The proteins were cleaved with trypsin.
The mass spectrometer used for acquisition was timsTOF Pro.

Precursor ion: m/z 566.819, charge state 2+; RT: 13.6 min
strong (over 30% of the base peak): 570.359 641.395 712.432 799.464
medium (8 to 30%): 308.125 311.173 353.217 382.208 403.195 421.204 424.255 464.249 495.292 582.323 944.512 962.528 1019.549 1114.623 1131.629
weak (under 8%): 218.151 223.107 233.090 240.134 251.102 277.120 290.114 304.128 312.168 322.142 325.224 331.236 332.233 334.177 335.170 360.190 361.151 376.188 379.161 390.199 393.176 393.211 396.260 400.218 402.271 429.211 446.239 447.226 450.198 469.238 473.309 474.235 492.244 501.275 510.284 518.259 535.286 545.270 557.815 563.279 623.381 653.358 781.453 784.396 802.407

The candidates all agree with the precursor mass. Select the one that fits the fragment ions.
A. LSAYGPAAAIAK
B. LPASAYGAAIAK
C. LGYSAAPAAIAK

Pick C, LGYSAAPAAIAK. Number of matched b and y ions: 9 for A, 7 for B and 16 for C.

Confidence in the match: secure, 99%
Fragment matches: 218.151 [y2], 331.236 [y3], 402.271 [y4], 473.309 [y5], 570.359 [y6], 641.395 [y7], 712.432 [y8], 799.464 [y9], 962.528 [y10], 1019.549 [y11], 510.284 [y11^2], 334.177 [b3], 421.204 [b4], 492.244 [b5], 563.279 [b6], 802.407 [b9], 781.453 [y9-H2O], 944.512 [y10-H2O], 501.275 [y11-H2O^2], 403.195 [b4-H2O], 474.235 [b5-H2O], 545.270 [b6-H2O], 784.396 [b9-H2O], 393.211 [a4], 464.249 [a5], 535.286 [a6], 557.815 [p-H2O^2], 223.107 [int. YS-CO], 233.090 [int. YS-H2O], 240.134 [int. AAP], 251.102 [int. YS], 290.114 [int. GYS-H2O], 308.125 [int. GYS], 311.173 [int. AAPA], 353.217 [int. PAAI], 379.161 [int. GYSA], 393.176 [int. YSAA], 424.255 [int. PAAIA]